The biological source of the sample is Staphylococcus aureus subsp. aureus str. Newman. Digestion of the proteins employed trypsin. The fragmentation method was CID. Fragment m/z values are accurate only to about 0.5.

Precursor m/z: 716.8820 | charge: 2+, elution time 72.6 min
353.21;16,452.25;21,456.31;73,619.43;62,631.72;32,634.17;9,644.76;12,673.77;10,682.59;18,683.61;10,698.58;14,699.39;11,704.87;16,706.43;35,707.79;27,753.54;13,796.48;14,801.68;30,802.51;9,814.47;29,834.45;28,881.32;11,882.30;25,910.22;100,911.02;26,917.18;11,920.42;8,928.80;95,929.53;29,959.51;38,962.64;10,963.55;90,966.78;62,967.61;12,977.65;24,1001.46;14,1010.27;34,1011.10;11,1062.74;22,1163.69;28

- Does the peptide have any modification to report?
  Yes, list a heavy SILAC label on K13.

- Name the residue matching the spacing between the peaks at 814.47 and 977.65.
  Here the gap is 163.18, a match for tyrosine (Y) with its residue mass of 163.06.

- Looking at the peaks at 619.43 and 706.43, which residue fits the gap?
  The observed gap, 87.00, agrees with the residue mass of serine (S), 87.03.

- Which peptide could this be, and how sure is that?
  #1 AVVTVEQSYPGFK[+8.0142]	0.99

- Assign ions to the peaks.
  - 353.21: b4-H2O
- 456.31: y4
- 619.43: y5
- 631.72: y11 2+
- 706.43: y6
- 707.79: prec-H2O 2+
- 796.48: b8-H2O
- 814.47: b8
- 834.45: y7
- 959.51: b9-H2O
- 963.55: y8
- 977.65: b9
- 1062.74: y9
- 1163.69: y10

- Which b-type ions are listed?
  b8 and b9.